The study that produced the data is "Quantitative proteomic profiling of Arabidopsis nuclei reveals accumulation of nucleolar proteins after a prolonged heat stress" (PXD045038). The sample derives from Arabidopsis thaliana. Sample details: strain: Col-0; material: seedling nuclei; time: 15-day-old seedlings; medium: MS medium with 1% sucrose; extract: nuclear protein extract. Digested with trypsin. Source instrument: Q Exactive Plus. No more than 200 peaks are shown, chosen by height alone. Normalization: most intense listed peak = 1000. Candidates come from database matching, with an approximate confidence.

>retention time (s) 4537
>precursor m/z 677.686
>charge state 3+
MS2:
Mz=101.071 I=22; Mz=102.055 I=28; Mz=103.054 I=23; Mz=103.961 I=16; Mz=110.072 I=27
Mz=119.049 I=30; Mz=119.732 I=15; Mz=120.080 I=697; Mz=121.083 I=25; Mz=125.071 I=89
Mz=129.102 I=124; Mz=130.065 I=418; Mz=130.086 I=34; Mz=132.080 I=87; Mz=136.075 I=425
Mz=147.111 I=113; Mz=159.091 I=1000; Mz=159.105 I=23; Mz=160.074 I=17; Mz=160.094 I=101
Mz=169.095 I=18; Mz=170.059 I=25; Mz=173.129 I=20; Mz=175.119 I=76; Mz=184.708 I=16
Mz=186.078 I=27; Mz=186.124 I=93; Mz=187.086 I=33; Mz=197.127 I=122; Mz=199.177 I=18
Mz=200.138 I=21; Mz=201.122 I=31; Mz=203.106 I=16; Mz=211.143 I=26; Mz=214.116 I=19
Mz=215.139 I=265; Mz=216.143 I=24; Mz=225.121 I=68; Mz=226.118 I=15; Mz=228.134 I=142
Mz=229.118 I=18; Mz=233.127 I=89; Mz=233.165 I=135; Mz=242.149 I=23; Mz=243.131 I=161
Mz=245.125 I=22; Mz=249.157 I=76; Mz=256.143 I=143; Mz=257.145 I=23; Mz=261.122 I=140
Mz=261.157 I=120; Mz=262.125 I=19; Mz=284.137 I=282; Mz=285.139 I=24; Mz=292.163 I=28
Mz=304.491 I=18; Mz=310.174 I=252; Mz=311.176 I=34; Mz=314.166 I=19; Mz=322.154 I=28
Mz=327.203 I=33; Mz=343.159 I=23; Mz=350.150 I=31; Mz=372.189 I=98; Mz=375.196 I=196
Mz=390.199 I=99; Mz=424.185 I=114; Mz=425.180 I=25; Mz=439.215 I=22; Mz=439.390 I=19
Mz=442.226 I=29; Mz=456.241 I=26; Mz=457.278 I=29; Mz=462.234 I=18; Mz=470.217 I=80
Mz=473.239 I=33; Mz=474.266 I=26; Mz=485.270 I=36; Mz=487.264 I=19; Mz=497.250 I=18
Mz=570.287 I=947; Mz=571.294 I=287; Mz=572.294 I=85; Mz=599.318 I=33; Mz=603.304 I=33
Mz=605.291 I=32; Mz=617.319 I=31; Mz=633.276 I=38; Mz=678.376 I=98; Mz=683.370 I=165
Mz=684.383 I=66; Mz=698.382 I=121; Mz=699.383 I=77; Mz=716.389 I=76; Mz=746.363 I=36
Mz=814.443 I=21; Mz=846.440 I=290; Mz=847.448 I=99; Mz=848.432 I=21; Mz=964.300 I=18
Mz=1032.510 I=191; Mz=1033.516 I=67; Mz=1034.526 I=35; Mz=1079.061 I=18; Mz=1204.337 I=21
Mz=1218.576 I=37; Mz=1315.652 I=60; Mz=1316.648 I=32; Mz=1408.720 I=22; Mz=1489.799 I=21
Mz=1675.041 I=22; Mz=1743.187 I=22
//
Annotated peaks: 147.11 y1, 310.17 y2, 473.24 y3, 570.29 y4, 683.37 y5, 846.44 y6, 1032.51 y7, 1218.58 y8, 1315.65 y9, 243.13 b2, 390.20 b3, 617.32 b5, 716.39 b6, 129.10 y1-H2O, 130.09 y1-NH3, 292.16 y2-H2O, 225.12 b2-H2O, 372.19 b3-H2O, 485.27 b4-H2O, 599.32 b5-H2O, 698.38 b6-H2O, 102.06 a1, 215.14 a2, 186.12 internal NV-CO, 197.13 internal VP, 200.14 internal IN-CO, 211.14 internal IP, 214.12 internal NV, 228.13 internal IN, 233.13 internal PY-CO, 233.17 internal LF-CO, 256.14 internal PW-CO, 261.12 internal PY, 261.16 internal LF, 284.14 internal PW, 375.20 internal FIN, 424.19 internal PYY, 470.22 internal PWW, 474.27 internal FINV, 633.28 internal PWWY, 746.36 internal PWWYI, 120.08 F immonium, 136.08 Y immonium, 159.09 W immonium, 121.08 F immonium+i, 160.09 W immonium+i, 216.14 a2+i, 257.15 internal PW-CO+i, 262.13 internal PY+i, 285.14 internal PW+i, 311.18 y2+i, 571.29 y4+i, 572.29 y4+2i, 699.38 b6-H2O+i, 847.45 y6+i, 1033.52 y7+i, 1034.53 y7+2i, 1316.65 y9+i
Ranking:
1. ELFINVPWWYIPYYK - 0.99
Mods: none
Elemental formula: C106H139N19O22
Theoretical neutral mass: 2030.0342 Da
Matched intensity: 81%
Backbone bonds with an ion: 12 of 14
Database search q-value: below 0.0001